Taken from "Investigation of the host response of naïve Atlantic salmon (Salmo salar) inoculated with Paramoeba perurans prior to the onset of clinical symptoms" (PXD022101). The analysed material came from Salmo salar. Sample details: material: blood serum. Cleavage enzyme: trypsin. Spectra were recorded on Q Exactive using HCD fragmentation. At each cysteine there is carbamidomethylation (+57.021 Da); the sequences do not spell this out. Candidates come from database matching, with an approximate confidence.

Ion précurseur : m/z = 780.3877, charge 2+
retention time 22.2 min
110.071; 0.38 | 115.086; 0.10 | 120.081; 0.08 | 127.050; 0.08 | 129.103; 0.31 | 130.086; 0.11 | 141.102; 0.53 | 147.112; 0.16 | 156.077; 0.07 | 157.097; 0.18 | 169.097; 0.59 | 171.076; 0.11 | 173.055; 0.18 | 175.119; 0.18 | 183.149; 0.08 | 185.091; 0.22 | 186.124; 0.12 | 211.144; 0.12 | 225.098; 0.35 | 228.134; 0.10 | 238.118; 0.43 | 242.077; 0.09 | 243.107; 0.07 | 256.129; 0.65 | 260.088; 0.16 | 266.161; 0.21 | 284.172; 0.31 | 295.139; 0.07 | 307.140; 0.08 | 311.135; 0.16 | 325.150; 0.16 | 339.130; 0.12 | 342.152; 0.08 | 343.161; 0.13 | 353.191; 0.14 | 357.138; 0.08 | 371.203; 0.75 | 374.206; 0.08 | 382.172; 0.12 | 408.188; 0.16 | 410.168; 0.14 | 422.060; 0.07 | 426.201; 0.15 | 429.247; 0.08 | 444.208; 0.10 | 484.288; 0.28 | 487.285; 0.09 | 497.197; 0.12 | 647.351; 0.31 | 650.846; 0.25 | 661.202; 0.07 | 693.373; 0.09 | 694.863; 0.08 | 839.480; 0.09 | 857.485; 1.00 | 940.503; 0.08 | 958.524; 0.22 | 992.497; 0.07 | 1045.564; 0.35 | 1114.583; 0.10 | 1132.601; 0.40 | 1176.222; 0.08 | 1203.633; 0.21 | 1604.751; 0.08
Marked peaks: 147.11 -> y1 | 284.17 -> y2 | 371.20 -> y3 | 484.29 -> y4 | 647.35 -> y5 | 857.49 -> y7 | 429.25 -> y7++ | 958.52 -> y8 | 1045.56 -> y9 | 1132.60 -> y10 | 1203.63 -> y11 | 650.85 -> y12++ | 173.06 -> b2 | 260.09 -> b3 | 357.14 -> b4 | 129.10 -> y1-H2O | 130.09 -> y1-NH3 | 266.16 -> y2-H2O | 353.19 -> y3-H2O | 839.48 -> y7-H2O | 1114.58 -> y10-H2O | 242.08 -> b3-H2O | 339.13 -> b4-H2O | 410.17 -> b5-H2O | 497.20 -> b6-H2O | 141.10 -> int PA-CO | 157.10 -> int SP-CO | 169.10 -> int PA | 183.15 -> int PI-CO | 185.09 -> int SP | 211.14 -> int PI | 225.10 -> int SH | 238.12 -> int SPA-H2O | 256.13 -> int SPA | 343.16 -> int SPAS | 374.21 -> int PIY | 444.21 -> int PASST | 110.07 -> immonium H
Potential peptides:
  GDSPASSTPIYISHK (0.99)
Formula: C68H106N18O24
Theoretical neutral mass: 1558.7627 Da
Mass error: -1.2 ppm
Intensity explained: 79%
Bond coverage: 12 of 14
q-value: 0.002
Source protein: Fibronectin (LOC106593628, A0ABM3D587)
Neutral mass: 1558.761 Da
Residues the ladder does not order: G1-D2, P9-I10